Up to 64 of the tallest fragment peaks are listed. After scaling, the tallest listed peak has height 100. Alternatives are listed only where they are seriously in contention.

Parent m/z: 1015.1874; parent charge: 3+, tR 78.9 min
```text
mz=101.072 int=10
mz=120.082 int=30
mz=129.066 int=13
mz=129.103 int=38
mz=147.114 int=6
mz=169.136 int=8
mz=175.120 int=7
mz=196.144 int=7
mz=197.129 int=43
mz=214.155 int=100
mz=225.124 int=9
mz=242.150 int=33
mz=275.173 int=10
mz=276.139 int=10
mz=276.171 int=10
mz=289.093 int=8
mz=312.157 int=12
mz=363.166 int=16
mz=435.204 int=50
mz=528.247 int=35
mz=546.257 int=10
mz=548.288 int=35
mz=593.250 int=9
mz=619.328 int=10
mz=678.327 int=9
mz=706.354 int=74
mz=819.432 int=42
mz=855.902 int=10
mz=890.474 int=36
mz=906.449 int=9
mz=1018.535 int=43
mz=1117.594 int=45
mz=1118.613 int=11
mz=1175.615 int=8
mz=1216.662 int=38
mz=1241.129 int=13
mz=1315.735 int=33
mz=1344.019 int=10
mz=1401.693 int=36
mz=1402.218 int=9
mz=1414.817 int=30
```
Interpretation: QISSFMSEISDEFKVVVVQAISALC(+57.02)QK
Est. probability: 0.99
Monoisotopic mass: 3042.5406 Da; Precursor error: -0.1 ppm; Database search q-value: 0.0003; Observed mass: 3042.540 Da
Marked peaks: y(1) at 147.114 | y(2) at 275.173 | y(3) at 435.204 | y(4) at 548.288 | y(5) at 619.328 | y(6) at 706.354 | y(7) at 819.432 | y(8) at 890.474 | y(9) at 1018.535 | y(10) at 1117.594 | y(11) at 1216.662 | y(12) at 1315.735 | y(13) at 1414.817 | y(21)^2 at 1175.615 | y(22)^2 at 1241.129 | y(25)^2 at 1401.693 | b(2) at 242.150 | y(1)-H2O at 129.103 | b(2)-NH3 at 225.124 | b(3)-NH3 at 312.157 | b(5)-NH3 at 546.257 | b(15)-H2O^2 at 855.902 | a(1) at 101.072 | a(2) at 214.155 | internal FK at 276.171 | imm F at 120.082

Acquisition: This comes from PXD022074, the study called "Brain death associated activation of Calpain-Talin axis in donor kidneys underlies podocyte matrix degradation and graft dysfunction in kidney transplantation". Taxonomy: Homo sapiens. The sample: run type: fraction series; material: kidney cortex biopsy, pooled; fraction: gel slice 08. Digested with trypsin. Acquisition was done on Q Exactive HF.